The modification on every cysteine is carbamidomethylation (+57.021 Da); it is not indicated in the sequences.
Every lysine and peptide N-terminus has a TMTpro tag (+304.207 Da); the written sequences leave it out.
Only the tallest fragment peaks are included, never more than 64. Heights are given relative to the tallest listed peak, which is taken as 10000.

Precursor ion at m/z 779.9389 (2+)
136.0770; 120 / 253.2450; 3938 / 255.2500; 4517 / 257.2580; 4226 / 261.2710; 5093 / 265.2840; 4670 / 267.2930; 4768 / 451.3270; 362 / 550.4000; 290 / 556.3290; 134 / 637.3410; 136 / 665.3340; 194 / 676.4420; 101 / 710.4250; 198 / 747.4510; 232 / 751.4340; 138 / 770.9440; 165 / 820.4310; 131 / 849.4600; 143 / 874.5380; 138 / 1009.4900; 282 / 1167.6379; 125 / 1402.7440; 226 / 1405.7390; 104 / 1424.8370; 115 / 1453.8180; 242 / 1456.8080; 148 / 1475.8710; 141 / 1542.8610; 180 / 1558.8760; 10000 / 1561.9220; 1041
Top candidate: SEGSLACVK (0.90)
Mass error: -3.2 ppm
Matched intensity: 27%
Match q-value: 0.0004
Source protein: Exocyst complex component 2 (Exoc2, G3GWX0)
Neutral mass: 1557.863 Da
Stretches of unproven order: E2-S4, L5-A6
Assigned peaks: 451.3270 is y1, 665.3340 is b4, 710.4250 is y3, 770.9440 is p-H2O 2+, 849.4600 is b6, 1009.4900 is b7, 1167.6379 is y8, 1558.8760 is p

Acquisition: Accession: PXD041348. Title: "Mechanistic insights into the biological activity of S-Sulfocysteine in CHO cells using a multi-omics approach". Material from Cricetulus griseus was analysed. Sample conditions: run type: fraction series; strain: CHO-K1 GS; material: cells; extract: tryptic peptides, high pH reversed-phase fraction; fraction: fraction 3. The sample was digested using trypsin. The spectra were recorded on timsTOF Pro.